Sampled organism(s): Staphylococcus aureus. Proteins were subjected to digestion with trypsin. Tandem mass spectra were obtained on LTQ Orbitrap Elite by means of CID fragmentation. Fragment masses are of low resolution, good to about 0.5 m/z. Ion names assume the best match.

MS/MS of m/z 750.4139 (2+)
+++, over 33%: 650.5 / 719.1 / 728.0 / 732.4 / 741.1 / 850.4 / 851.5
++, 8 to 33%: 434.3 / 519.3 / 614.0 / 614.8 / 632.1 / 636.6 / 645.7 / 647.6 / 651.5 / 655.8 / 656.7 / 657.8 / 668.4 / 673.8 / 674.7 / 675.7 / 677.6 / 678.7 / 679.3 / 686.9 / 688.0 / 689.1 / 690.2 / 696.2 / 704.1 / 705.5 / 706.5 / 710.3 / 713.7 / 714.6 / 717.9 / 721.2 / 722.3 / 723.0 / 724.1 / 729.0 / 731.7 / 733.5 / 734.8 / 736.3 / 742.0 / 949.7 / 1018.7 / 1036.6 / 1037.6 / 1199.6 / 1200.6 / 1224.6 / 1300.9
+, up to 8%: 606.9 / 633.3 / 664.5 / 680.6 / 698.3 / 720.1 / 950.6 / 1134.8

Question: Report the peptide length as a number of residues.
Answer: It contains 13 residues.

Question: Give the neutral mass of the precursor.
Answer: Applying (m/z − 1.00728) × 2 yields 1498.813 Da.

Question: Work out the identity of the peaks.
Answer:
y7 850.4
y8 949.7
y9 1036.6
y10 1199.6
y11 1300.9
b6 650.5
b11 1224.6
precursor-H2O²⁺ 741.1
y7 iso1 851.5
y9 iso1 1037.6
y10 iso1 1200.6

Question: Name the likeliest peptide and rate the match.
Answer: AKTYSVPNHIIEK
Conf.: 99%

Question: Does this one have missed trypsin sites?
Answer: Number missed: 1, directly after K2.

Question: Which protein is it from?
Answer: Probable transcriptional regulatory protein SAV0669 (SAV0669, P67181), residues 54 to 66.